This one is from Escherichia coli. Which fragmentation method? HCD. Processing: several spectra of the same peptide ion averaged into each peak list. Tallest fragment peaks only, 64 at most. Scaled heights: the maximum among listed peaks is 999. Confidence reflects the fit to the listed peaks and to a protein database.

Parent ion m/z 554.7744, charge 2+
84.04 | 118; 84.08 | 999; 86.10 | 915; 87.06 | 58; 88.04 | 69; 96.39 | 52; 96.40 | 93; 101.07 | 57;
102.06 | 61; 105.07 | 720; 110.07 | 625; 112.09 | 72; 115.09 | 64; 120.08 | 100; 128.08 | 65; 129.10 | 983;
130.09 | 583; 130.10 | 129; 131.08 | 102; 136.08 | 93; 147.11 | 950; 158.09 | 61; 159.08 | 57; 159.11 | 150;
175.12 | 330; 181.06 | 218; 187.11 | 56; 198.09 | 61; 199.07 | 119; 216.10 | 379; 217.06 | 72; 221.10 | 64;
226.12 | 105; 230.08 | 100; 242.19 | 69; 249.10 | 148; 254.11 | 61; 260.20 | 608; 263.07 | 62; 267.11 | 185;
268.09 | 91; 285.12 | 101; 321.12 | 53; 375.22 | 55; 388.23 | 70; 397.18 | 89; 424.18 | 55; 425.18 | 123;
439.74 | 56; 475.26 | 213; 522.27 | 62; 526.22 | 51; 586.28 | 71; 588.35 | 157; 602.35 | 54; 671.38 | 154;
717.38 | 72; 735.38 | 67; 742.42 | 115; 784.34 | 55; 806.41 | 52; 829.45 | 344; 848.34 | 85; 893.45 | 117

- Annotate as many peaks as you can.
  imm. Q-NH3 at 84.04, imm. L/I at 86.10, imm. N at 87.06, imm. Q at 101.07, imm. R-NH3 at 112.09, y1-NH3 at 158.09, y1 at 175.12, b2-H2O at 198.09, b2-NH3 at 199.07, b2 at 216.10, b3-H2O at 285.12, y3 at 388.23, y4 at 475.26, y5 at 588.35, y6-CH4SO at 671.38, y6-H2O at 717.38, y6 at 735.38, y7-CH4SO at 742.42, y7 at 806.41, y8-CH4SO at 829.45, y8 at 893.45

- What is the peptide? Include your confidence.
  SQSAM[Oxidation]LSNVR
P(correct): 0.99

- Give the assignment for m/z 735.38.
  The peak at m/z 735.38 comes from y6, that is, the last 6 residues (MLSNVR), charge 1+.